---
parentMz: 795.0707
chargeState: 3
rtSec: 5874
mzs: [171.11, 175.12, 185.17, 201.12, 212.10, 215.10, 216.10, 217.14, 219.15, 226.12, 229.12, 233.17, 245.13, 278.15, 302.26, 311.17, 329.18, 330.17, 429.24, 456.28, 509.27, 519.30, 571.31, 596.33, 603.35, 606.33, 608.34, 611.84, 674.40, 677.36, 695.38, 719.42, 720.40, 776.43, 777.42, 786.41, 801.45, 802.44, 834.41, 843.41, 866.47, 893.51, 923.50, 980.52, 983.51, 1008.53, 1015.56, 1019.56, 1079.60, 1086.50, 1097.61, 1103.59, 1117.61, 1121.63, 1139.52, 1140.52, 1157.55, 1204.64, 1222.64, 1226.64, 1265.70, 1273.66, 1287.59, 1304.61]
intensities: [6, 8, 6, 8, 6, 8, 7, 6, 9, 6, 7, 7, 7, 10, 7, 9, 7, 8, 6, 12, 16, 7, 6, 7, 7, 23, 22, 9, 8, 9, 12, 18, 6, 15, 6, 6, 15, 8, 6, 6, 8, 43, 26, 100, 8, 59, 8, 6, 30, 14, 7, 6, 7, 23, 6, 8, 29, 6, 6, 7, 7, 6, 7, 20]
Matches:
1. DKLVDTNGAGDAFVGGFLSQLMK - near certain, 99%
PTMs: none
Formula: C105H167N27O34S
Precursor error: +0.6 ppm
Intensity explained: 49%
Backbone bonds with an ion: 14 of 22
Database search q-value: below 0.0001
Protein: Adenosine kinase (Esi_0003_0176, D7FW16)
Protein's organism: Ectocarpus siliculosus
Observed mass: 2382.190 Da
Peak annotations: 980.52 [y9], 1079.60 [y10], 1157.55 [b12], 923.50 [y8], 606.33 [y5], 1304.61 [b13], 719.42 [y6], 1086.50 [b11], 456.28 [b4], 278.15 [y2], 311.17 [int LSQ-18], 866.47 [y7], 215.10 [int VD], 201.12 [int LS], 1140.52 [b12-17], 1226.64 [y11], 216.10 [int TN], 519.30 [y4], 329.18 [int LSQ], 1287.59 [b13-17], 245.13 [int LM], 571.31 [b5], 217.14 [int LM-28], 1139.52 [b12-18], 786.41 [b7], 226.12 [b2-18], 843.41 [b8]

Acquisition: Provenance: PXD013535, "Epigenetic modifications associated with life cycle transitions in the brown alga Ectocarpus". The sample is from Ectocarpus siliculosus. Histones acid-extracted from isolated nuclei, TCA-precipitated, separated on 14% SDS-PAGE; bands excised and digested with trypsin/LysC (or chymotrypsin, ArgC, elastase); nanoLC-MS/MS on Q Exactive HF-X or TripleTOF 6600, Mascot search. Recorded for this sample: strain: Ec32; material: histones from isolated nuclei; extract: acid-extracted histones, SDS-PAGE gel band, protease digest. Protein cleavage by trypsin. How were the spectra acquired? On Q Exactive HF-X, using HCD.